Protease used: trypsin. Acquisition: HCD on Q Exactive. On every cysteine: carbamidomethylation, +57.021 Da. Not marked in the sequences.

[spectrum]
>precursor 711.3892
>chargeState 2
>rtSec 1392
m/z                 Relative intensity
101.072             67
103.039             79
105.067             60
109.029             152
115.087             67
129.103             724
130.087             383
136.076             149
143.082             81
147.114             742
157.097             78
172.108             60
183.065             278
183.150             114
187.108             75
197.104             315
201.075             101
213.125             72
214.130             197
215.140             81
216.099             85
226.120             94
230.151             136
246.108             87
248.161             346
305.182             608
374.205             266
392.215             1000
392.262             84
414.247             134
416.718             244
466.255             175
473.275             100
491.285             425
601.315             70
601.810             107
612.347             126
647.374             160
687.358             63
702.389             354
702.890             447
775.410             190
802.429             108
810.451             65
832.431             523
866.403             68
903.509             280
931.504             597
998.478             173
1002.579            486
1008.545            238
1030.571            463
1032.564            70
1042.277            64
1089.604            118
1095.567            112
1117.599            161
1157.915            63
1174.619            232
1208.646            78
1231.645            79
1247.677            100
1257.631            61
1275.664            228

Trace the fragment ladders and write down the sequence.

Precursor m/z 711.3892, charge 2+, neutral mass 1420.764 Da.

Stepping through the y ions from the C-terminus, beginning from water plus a proton (19.018):
y1 147.114: +128.096 = K
y2 248.161: +101.047 = T
y3 305.182: +57.021 = G
y4 392.215: +87.033 = S
y5 491.285: +99.070 = V
y(n) 647.374: +156.089 = a gap that may be R, or G + V (this step gives no order)
y(n) 1008.545: +361.171 = residues not identified by this step
y(n) 1095.567: +87.022 = S
y(n) 1208.646: +113.079 = L/I
Going from the last y ion to the whole peptide (MH+): 213.13 = a gap that may be G + R, or N + V (this step gives no order)

b-ion ladder, read starting at the N-terminus, from a single proton (1.007):
b2 214.130: +213.123 = a gap that may be G + R, or N + V (this step gives no order)
b4 414.247: +200.117 = a gap that may be L/I + S, or T + V (this step gives no order)
b6 612.347: +198.100 = a gap that may be P + T (this step gives no order)
b7 775.410: +163.063 = Y
b8 832.431: +57.021 = G
b9 931.504: +99.073 = V
b10 1030.571: +99.067 = V
b11 1117.599: +87.028 = S
b12 1174.619: +57.020 = G
b13 1275.664: +101.045 = T
Gap from the last b ion to MH+ - H2O: 128.10 = K

So far the sequence reads [213.123 Da]LS[198.100 Da]YGVVSGTK, with masses in place of the unread parts. Mass does not tell L from I, so L stands for either.

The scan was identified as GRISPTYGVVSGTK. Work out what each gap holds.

GR accounts for the 213.123 gap (calc. 213.123).
PT accounts for the 198.100 gap (calc. 198.100).
Total: 1420.767 Da calculated, 1420.764 Da from the precursor.

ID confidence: 99%
Peak assignments: {"129.103": "y_1-H2O", "130.087": "y_1-NH3", "136.076": "Y immonium", "147.114": "y_1", "157.097": "internal GV", "187.108": "internal VS", "197.104": "b_2-NH3", "214.130": "b_2", "230.151": "y_2-H2O", "246.108": "internal SGT", "248.161": "y_2", "305.182": "y_3", "374.205": "y_4-H2O", "392.215": "y_4", "414.247": "b_4", "416.718": "b_8++", "466.255": "b_9++", "473.275": "y_5-H2O", "491.285": "y_5", "612.347": "b_6", "647.374": "y_7", "702.389": "precursor-H2O++", "702.890": "precursor-NH3++", "775.410": "b_7", "832.431": "b_8", "903.509": "a_9", "931.504": "b_9", "1002.579": "a_10", "1008.545": "y_10", "1030.571": "b_10", "1089.604": "a_11", "1095.567": "y_11", "1117.599": "b_11", "1174.619": "b_12", "1208.646": "y_12", "1247.677": "a_13", "1275.664": "b_13"}